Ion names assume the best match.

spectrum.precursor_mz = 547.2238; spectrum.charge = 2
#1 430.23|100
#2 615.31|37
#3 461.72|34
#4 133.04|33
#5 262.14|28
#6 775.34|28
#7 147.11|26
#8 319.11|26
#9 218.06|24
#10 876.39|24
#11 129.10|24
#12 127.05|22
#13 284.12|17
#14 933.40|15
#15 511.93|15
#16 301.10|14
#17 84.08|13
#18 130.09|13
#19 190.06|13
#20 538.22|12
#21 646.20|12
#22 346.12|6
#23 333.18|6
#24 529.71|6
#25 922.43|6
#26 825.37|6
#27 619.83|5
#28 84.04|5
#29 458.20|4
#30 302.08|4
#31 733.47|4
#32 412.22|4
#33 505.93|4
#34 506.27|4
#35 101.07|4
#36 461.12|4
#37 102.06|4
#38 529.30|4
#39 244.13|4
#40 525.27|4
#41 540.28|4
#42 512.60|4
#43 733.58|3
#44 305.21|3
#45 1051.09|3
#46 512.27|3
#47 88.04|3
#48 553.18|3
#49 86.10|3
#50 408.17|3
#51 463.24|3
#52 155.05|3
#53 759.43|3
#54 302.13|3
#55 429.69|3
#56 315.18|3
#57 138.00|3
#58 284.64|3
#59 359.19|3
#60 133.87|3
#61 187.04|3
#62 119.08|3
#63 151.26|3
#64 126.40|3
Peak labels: {"y1 +K": 147.11, "y2 +D": 262.14, "y3 +A": 333.18, "y4 +P": 430.23, "y6 +GQ": 615.31, "y7 +C(+57.02)": 775.34, "y8 +T": 876.39, "y9 +G": 933.40, "b2 +C(+57.02)G": 218.06, "b3 +T": 319.11, "y1-H2O": 129.10, "y1-NH3": 130.09, "y2-H2O": 244.13, "y4-H2O": 412.22, "y5-H2O": 540.28, "y8-H2O 2+": 429.69, "y9-H2O 2+": 458.20, "b3-H2O": 301.10, "b4-H2O": 461.12, "b6-H2O": 646.20, "a1": 133.04, "a2": 190.06, "precursor-H2O 2+": 538.22, "int PAD": 284.12, "int C(+57.02)GQ": 346.12, "imm. Q-NH3": 84.04, "imm. K-NH3": 84.08, "imm. D": 88.04, "imm. Q": 101.07}
Matches:
- C(+57.02)GTC(+57.02)GQPADK (99%)
Intensity explained: 73%
Source protein: Prelamin-A/C (LMNA, P02545)
Protein positions: 588-597
Residues whose order the peaks leave open: G5-Q6

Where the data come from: Origin (species): Homo sapiens. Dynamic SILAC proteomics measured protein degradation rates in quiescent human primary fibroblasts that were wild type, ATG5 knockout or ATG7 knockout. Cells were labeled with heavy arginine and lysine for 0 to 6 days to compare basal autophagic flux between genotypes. Experimental condition: strain: HCA2-hTert; material: primary fibroblasts; genotype: wild type; treatment: heavy SILAC labeling (13C6 Arg, 13C6 Lys); time: 4 days of labeling; medium: SILAC MEM with 15% dialyzed FBS; setting: confluent quiescent culture; fraction: 2. Peptide fragmentation: HCD.